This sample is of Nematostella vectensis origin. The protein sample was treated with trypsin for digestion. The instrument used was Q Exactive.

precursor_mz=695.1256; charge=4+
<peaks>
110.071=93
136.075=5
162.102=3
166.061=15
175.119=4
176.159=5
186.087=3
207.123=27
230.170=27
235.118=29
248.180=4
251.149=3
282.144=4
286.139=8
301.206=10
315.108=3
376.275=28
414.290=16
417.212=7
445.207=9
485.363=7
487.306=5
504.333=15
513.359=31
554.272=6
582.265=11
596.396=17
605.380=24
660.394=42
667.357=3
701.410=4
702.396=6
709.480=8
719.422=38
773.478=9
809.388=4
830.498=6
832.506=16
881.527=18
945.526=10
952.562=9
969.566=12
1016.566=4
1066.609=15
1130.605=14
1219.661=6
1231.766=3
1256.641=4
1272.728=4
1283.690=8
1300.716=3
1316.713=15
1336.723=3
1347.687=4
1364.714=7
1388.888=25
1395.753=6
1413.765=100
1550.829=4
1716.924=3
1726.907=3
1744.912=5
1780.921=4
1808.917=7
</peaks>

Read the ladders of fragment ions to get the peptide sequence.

For precursor m/z 695.1256 and charge 4+: neutral mass 2776.473 Da.

Beginning at water plus a proton (19.018), read the y ions from the C-terminus:
y1 376.275: +357.257 = K(+229.16)
y2 504.333: +128.058 = Q
y3 605.380: +101.047 = T
y4 719.422: +114.042 = N
y5 832.506: +113.084 = L/I
y6 969.566: +137.060 = H
y8 1219.661: +250.095 = a gap that may be S + Y (this step gives no order)
y9 1316.713: +97.052 = P
y10 1413.765: +97.052 = P
y11 1550.829: +137.064 = H
Last y ion to whole peptide (MH+): 1226.65 = an unread stretch

b-ion series, N-terminus onward, starting at 1.007 (a proton):
b1 301.206: +300.199 = A with the terminal +229.16
b2 414.290: +113.084 = L/I
b3 513.359: +99.069 = V
b4 660.394: +147.035 = M(+15.99)
b5 773.478: +113.084 = L/I
b6 830.498: +57.020 = G
b7 945.526: +115.028 = D
b8 1016.566: +71.040 = A
b9 1130.605: +114.039 = N
b11 1364.714: +234.109 = a gap that may be A + Y, or F + S, or H + P (this step gives no order)
b? 1808.917: +444.203 = an unread stretch

Given the precursor mass, the b ion at 1130.605 and the y ion at 1550.829 break bonds that are 97.05 apart: P

Partial sequence: (tmt)-ALVM(ox)LGDANPHPP(250.095 Da)HLNTQK(tmt). Mass does not tell L from I, so L stands for either.

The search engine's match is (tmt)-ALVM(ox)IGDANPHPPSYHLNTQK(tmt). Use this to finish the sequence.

Gap 250.095 -> SY (250.095)
Total: 2776.474 Da calculated, 2776.473 Da from the precursor.

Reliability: confident
Annotation: {"110.071": "imm. H", "136.075": "imm. Y", "186.087": "int(AN)", "207.123": "int(PH-CO)", "230.170": "intact tag", "235.118": "int(PH)", "251.149": "int(HL)", "282.144": "int(PPS)", "286.139": "int(IGD)", "301.206": "b1", "376.275": "y1", "414.290": "b2", "445.207": "int(PPSY)", "485.363": "a3", "487.306": "y2-NH3", "504.333": "y2", "513.359": "b3", "582.265": "int(PPSYH)", "596.396": "b4-CH4SO", "605.380": "y3", "660.394": "b4", "701.410": "y4-H2O", "702.396": "y4-NH3", "709.480": "b5-CH4SO", "719.422": "y4", "773.478": "b5", "830.498": "b6", "832.506": "y5", "881.527": "b7-CH4SO", "945.526": "b7", "952.562": "b8-CH4SO", "969.566": "y6", "1016.566": "b8", "1066.609": "b9-CH4SO", "1130.605": "b9", "1219.661": "y8", "1300.716": "b11-CH4SO", "1316.713": "y9", "1336.723": "a11", "1347.687": "b11-NH3", "1364.714": "b11", "1395.753": "y10-H2O", "1413.765": "y10", "1550.829": "y11", "1744.912": "b15-CH4SO", "1780.921": "a15", "1808.917": "b15"}